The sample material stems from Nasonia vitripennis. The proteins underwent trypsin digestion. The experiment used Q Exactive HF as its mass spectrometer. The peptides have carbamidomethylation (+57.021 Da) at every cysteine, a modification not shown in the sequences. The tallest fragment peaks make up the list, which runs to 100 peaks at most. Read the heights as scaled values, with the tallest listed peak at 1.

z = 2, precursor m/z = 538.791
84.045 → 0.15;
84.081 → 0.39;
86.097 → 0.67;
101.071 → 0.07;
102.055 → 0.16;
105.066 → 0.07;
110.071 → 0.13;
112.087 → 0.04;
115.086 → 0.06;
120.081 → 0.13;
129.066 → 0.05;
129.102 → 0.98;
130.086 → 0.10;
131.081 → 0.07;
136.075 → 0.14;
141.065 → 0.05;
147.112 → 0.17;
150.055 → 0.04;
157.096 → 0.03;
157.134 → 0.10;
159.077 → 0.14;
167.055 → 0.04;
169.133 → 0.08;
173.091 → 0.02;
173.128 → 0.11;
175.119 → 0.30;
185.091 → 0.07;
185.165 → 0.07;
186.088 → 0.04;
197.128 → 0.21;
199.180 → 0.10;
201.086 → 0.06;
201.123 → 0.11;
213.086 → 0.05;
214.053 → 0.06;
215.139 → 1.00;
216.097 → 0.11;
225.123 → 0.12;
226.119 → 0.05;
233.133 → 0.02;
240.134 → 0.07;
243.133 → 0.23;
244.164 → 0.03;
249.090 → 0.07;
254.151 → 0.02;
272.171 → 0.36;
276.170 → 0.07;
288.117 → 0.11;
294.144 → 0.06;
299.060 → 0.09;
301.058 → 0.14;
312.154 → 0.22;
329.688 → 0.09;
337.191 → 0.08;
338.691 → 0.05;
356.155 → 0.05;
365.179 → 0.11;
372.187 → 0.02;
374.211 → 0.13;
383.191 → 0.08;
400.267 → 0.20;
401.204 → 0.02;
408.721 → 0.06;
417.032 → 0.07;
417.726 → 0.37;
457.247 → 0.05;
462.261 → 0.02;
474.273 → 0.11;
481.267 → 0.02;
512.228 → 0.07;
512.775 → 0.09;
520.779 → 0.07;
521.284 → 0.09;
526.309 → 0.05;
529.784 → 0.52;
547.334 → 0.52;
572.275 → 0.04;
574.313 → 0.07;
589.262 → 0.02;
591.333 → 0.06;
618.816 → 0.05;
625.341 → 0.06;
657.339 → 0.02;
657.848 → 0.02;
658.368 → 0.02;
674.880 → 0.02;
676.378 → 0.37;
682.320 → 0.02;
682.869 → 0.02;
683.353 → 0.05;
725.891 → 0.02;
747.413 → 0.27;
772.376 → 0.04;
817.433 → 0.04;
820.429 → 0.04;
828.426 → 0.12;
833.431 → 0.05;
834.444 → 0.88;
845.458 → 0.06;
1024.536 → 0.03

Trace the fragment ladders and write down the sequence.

The precursor ion at m/z 538.791 carries charge 2+, so its neutral mass is 1075.567 Da.

For the y series, read from the C-terminus and start from water plus a proton (19.018):
y1 175.119: +156.101 = R
y2 272.171: +97.052 = P
y3 400.267: +128.096 = K
y4 547.334: +147.067 = F
y5 676.378: +129.044 = E
y6 747.413: +71.035 = A
y7 834.444: +87.031 = S
The last y ion falls 242.13 short of MH+, which corresponds to a mass that would fit E + L/I, or K + N

Beginning at a proton (1.007), read the b ions from the N-terminus:
b2 243.133: +242.126 = a mass that would fit E + L/I, or K + N
b4 401.204: +158.071 = a mass that would fit A + S, or G + T

What the steps support is <242.126>SAEFKPR; they leave the rest open.

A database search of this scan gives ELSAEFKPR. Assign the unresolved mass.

Gap 242.126 -> EL (242.127)
Calculated mass 1075.566 Da; observed 1075.567 Da.

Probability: 0.99
Matched peaks:
84.045,E-H2O immonium
84.081,K-NH3 immonium
86.097,L/I immonium
102.055,a(1)
112.087,R-NH3 immonium
120.081,F immonium
131.081,internal-SA-CO
141.065,internal-SA-H2O
159.077,internal-SA
173.091,internal-AE-CO
173.128,internal-LS-CO
175.119,y(1)
201.086,internal-AE
201.123,internal-LS
215.139,a(2)
225.123,b(2)-H2O
243.133,b(2)
272.171,y(2)
276.170,internal-FK
288.117,internal-SAE
312.154,b(3)-H2O
329.688,y(5)-H2O++
338.691,y(5)++
374.211,y(6)++
383.191,b(4)-H2O
400.267,y(3)
401.204,b(4)
408.721,y(7)-H2O++
417.726,y(7)++
474.273,y(8)++
529.784,precursor-H2O++
547.334,y(4)
658.368,y(5)-H2O
676.378,y(5)
747.413,y(6)
834.444,y(7)